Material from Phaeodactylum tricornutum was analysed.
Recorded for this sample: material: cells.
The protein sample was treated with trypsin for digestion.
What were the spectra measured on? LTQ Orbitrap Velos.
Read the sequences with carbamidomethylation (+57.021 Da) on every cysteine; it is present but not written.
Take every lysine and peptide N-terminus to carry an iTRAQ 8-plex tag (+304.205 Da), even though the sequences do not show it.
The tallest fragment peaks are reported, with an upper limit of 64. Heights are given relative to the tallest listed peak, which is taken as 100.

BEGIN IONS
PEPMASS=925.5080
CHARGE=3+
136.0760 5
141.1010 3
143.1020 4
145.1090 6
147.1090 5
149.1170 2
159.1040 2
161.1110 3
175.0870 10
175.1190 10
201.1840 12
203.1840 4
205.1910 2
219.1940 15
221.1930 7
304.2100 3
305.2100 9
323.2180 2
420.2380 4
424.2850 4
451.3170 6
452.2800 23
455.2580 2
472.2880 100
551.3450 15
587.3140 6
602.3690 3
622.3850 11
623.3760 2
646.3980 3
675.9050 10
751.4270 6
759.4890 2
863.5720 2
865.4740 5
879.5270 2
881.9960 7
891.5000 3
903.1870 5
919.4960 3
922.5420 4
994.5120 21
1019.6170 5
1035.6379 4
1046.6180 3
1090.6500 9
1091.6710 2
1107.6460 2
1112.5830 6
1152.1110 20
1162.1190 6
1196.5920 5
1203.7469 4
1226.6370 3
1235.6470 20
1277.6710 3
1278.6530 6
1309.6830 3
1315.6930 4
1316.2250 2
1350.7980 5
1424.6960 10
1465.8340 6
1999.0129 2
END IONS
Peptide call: FVAENEW(+15.99)IDFLAKDPSIR
Match confidence: good
Molecular formula: C114[13C]14H196N30[15N]2O36
Precursor mass error: +4.4 ppm
Matched intensity: 69%
Cleavages seen: 15 of 17
Taxon: Phaeodactylum tricornutum
Identified fragments: {"175.1190": "y1", "305.2100": "cleaved tag", "424.2850": "a1", "452.2800": "b1", "455.2580": "y4-NH3", "472.2880": "y4", "551.3450": "b2", "587.3140": "y5", "602.3690": "y8++", "622.3850": "b3", "675.9050": "y9++", "751.4270": "b4", "865.4740": "b5", "881.9960": "y12-H2O++", "919.4960": "parent-H2O+++", "994.5120": "b6", "1019.6170": "y6", "1090.6500": "y7", "1112.5830": "y16++", "1152.1110": "b14++", "1162.1190": "y17++", "1196.5920": "b7", "1203.7469": "y8", "1235.6470": "b16-NH3++", "1309.6830": "b8", "1350.7980": "y9", "1424.6960": "b9", "1465.8340": "y10"}